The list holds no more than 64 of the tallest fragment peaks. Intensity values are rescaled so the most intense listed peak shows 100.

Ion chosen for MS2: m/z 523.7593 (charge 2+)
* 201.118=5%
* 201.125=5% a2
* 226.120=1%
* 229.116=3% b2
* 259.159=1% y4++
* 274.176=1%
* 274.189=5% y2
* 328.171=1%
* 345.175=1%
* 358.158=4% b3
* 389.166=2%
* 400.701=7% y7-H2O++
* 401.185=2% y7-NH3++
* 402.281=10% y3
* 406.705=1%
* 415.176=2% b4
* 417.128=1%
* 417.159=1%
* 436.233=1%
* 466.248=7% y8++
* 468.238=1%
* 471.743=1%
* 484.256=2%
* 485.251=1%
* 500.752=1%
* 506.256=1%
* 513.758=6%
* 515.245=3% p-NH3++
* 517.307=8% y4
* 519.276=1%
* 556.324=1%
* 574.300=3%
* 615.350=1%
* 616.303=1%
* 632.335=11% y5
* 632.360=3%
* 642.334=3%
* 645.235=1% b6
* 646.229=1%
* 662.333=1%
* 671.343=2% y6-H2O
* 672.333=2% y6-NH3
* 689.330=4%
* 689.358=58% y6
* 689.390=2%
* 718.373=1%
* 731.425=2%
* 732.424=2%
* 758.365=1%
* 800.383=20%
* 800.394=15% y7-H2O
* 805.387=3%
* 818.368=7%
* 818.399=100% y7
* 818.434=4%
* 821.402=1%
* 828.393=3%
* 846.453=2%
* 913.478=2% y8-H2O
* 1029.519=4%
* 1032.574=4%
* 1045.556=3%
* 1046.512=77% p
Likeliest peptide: DIEGDDKVR
How sure: 99%
Alternative assignments: nothing close
PTMs: none; Elemental formula: C42H71N13O18; Precursor error: +0.0 ppm; Intensity explained: 75%; Cleavages seen: 7 of 8; From protein: Polyphosphate kinase (ppk1, A0A0H3C7E3); Protein positions: 142-150; Organism: Caulobacter vibrioides

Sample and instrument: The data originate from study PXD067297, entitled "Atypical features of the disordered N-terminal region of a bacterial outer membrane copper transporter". Sampled organism(s): Caulobacter vibrioides NA1000. The sample: strain: NA1000; medium: PYE. The digesting enzyme was trypsin. Which instrument? timsTOF Pro.